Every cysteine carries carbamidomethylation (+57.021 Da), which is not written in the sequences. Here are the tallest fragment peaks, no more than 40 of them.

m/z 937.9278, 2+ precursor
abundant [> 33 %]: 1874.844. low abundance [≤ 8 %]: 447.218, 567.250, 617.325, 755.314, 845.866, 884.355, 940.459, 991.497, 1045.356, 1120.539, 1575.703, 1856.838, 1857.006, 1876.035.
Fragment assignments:
447.218 → b4+
567.250 → y5+
617.325 → b6+
755.314 → y7+
845.866 → y14++
884.355 → y8+
991.497 → b8+
1120.539 → b9+
1575.703 → y13+
1874.844 → parent+
Candidate peptides: {"IADFGLCK[hydroxyisobutyryl]EGMGYGDR": "weak, 40%"}
Precursor neutral mass: 1873.841 Da

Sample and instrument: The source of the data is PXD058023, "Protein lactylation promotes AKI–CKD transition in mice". The sample originates from Mus musculus. Experimental condition: material: kidney. Digestion: trypsin. Recorded on timsTOF Pro. Where isotope peaks gave a fragment's charge, it was converted to its singly charged m/z.